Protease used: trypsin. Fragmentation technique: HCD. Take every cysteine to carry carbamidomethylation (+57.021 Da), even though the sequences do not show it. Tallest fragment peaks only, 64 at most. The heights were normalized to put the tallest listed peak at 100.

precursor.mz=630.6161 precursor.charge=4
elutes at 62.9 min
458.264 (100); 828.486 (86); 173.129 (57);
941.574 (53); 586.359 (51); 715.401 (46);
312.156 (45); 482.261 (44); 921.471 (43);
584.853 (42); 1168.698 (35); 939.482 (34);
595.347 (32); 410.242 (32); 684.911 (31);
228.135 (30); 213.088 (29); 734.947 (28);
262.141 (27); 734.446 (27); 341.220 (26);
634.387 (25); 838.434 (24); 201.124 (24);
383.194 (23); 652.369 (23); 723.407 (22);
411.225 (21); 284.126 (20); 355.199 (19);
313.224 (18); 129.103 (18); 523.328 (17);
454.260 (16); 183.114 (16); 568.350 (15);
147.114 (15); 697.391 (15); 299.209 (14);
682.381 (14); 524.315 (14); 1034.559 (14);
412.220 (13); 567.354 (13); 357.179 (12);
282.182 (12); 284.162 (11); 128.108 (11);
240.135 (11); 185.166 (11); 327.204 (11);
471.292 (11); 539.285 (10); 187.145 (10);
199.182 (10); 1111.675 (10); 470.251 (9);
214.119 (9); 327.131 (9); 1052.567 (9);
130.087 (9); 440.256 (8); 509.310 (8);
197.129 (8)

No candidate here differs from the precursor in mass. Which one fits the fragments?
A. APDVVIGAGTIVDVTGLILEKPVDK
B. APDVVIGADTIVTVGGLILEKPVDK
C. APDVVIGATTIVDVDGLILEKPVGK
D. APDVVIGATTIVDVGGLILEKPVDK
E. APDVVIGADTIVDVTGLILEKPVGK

Option: B; peptide: APDVVIGADTIVTVGGLILEKPVDK. Matches among the b and y ions: 15 for A, 23 for B, 10 for C, 18 for D and 12 for E.

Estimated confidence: very likely
Annotated peaks: y1-H2O at 129.103 | y1-NH3 at 130.087 | y1 at 147.114 | int. VT-CO at 173.129 | int. VT-H2O at 183.114 | int. PV at 197.129 | int. VT at 201.124 | int. PD at 213.088 | int. VGG at 214.119 | int. GGL at 228.135 | y2 at 262.141 | b3 at 284.126 | int. PDV at 312.156 | int. VGGL at 327.204 | int. VIGA at 341.220 | a4 at 355.199 | int. IGAD at 357.179 | b4 at 383.194 | int. PDVV at 411.225 | y4-H2O at 440.256 | y4 at 458.264 | y8++ at 471.292 | b5 at 482.261 | a6 at 567.354 | y5-H2O at 568.350 | y11++ at 584.853 | y5 at 586.359 | b6 at 595.347 | y12++ at 634.387 | b7 at 652.369 | y13++ at 684.911 | y6-H2O at 697.391 | y6 at 715.401 | b8 at 723.407 | y14++ at 734.446 | y14++ isotope at 734.947 | y7 at 828.486 | b9 at 838.434 | b10-H2O at 921.471 | b10 at 939.482 | y8 at 941.574 | b11-H2O at 1034.559 | b11 at 1052.567 | y10 at 1111.675 | y11 at 1168.698